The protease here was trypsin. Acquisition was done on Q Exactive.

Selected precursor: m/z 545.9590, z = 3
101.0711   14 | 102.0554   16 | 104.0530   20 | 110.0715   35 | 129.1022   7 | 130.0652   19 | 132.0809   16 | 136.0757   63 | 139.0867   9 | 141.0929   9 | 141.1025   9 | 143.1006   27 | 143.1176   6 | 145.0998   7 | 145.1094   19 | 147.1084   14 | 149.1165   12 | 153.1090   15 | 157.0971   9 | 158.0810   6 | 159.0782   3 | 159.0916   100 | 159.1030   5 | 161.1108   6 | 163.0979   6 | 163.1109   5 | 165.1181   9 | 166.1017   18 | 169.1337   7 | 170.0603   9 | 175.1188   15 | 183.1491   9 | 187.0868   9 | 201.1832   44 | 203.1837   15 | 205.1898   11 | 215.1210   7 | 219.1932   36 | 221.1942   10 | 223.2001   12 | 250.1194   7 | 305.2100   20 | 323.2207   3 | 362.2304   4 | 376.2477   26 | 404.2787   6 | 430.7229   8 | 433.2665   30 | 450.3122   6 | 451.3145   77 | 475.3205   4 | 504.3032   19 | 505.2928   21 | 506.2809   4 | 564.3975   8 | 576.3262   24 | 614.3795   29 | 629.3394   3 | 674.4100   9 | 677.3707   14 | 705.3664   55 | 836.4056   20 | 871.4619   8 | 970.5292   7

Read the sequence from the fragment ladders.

The precursor is at m/z 545.9590, its charge is 3+, and its neutral mass is 1634.855 Da.

b series | from N-terminus | start H+ (1.007):
b1 376.2477: +375.2404 = A with the terminal +304.21
b2 505.2928: +129.0451 = E
b3 576.3262: +71.0334 = A
b4 705.3664: +129.0402 = E
b5 836.4056: +131.0392 = M
Delta (MH+ - H2O - last b): 781.45 = a gap, not read here

Sequence with mass gaps: (+304.21)-AEAEM[781.45 Da].

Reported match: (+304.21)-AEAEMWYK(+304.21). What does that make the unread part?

WYK(+304.21) accounts for the 781.45 gap (calc. 781.443).
Whole peptide: calculated 1634.859 Da, measured 1634.855.

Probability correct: 99%
Assignments:
y1: 451.31
y2: 614.38
b1: 376.25
b2: 505.29
b3: 576.33
b4: 705.37
b5: 836.41
a4: 677.37
imm. E: 102.06
imm. M: 104.05
imm. Y: 136.08
imm. W: 159.09
intact tag: 305.21